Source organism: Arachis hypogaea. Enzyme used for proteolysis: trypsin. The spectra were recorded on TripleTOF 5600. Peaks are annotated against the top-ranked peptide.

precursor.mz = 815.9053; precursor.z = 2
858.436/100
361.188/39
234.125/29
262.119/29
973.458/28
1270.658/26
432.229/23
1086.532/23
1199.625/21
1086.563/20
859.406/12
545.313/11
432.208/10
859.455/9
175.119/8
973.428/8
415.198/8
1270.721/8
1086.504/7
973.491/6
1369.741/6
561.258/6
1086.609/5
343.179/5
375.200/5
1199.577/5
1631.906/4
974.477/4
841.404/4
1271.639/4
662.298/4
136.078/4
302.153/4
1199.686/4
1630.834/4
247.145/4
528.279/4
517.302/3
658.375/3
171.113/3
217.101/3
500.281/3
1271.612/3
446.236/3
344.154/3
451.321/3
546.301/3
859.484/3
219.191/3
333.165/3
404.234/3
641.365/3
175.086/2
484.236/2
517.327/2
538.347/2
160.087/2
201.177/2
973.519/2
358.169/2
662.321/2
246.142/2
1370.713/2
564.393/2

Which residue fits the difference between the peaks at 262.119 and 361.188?
gap=99.069; residue=valine (V); residue mass=99.068

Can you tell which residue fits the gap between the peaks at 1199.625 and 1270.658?
That is a gap of 71.033, so it matches alanine (A) (residue mass 71.037).

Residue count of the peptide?
The peptide is 15 residues long.

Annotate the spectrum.
175.119 -> y1 +R, 375.200 -> y3 +AE, 561.258 -> y5 +GE, 662.321 -> y6 +T, 858.436 -> y8 +PV, 973.458 -> y9 +D, 1086.532 -> y10 +L, 1199.625 -> y11 +I, 1270.658 -> y12 +A, 1369.741 -> y13 +V, 262.119 -> b2 +NF, 361.188 -> b3 +V, 432.229 -> b4 +A, 545.313 -> b5 +I, 358.169 -> y3-NH3, 841.404 -> y8-NH3, 343.179 -> b3-H2O, 344.154 -> b3-NH3, 415.198 -> b4-NH3, 528.279 -> b5-NH3, 641.365 -> b6-NH3, 234.125 -> a2, 404.234 -> a4, 1630.834 -> prec, 171.113 -> int(VA), 247.145 -> int(FV), 484.236 -> int(PVTGE), 974.477 -> y9 iso1

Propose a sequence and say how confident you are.
NFVAILDPVTGEAER, probability 0.99

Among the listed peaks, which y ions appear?
y1, y3, y5, y6, y8, y9, y10, y11, y12 and y13.